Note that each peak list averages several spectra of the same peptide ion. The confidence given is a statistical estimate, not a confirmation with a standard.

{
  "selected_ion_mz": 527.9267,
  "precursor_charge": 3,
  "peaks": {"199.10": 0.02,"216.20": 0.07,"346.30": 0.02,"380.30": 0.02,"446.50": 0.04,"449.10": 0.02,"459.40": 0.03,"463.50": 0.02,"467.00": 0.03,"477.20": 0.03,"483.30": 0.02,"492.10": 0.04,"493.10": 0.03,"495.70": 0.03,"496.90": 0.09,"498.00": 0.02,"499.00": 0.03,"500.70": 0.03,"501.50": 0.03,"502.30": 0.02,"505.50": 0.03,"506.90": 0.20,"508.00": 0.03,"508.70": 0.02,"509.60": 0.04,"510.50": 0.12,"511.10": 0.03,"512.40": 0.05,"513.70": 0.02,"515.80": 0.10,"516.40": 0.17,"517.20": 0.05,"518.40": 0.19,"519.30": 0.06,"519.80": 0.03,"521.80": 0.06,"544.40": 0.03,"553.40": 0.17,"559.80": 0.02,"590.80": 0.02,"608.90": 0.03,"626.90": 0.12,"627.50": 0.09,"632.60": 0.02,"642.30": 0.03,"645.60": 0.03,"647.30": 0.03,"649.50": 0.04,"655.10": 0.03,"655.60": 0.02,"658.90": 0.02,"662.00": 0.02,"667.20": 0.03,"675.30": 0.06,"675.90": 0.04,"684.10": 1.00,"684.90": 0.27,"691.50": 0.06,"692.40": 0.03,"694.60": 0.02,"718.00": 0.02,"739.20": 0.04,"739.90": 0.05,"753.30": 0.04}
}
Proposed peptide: SQNFLTSISEHYR
Conf.: 0.99
Monoisotopic mass: 1580.7583 Da; Intensity explained: 34%; Bond coverage: 4 of 12; Species: Schizosaccharomyces pombe; Residues the ladder does not order: S1-Q2, T6-R13
Marked peaks: b2 at 216.20 | y8^2 at 496.90 | y9^2 at 553.40 | y10^2 at 626.90 | y11^2 at 684.10

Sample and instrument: Sample: Schizosaccharomyces pombe. The experiment used CID for fragmentation. Fragment m/z values are accurate only to about 0.5.